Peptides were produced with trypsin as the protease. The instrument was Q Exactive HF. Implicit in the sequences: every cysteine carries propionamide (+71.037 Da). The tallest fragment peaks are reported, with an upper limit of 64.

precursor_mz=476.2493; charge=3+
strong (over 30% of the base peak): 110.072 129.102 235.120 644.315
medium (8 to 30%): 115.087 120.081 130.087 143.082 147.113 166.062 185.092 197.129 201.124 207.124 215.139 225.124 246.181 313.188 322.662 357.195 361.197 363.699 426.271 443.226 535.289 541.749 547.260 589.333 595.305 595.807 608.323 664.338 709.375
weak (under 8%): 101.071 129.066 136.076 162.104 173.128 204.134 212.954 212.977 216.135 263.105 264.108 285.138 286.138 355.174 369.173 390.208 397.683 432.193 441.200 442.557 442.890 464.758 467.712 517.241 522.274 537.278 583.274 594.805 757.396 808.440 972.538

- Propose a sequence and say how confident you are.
  #1 EIDPSKIPGEWR 0.99

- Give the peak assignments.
  a2+: 215.139
b2-H2O+: 225.124
y5++: 322.662
y9+++: 357.195
y2+: 361.197
y9++: 535.289
y4+: 547.260
y5+: 644.315
y6+: 757.396
y8+: 972.538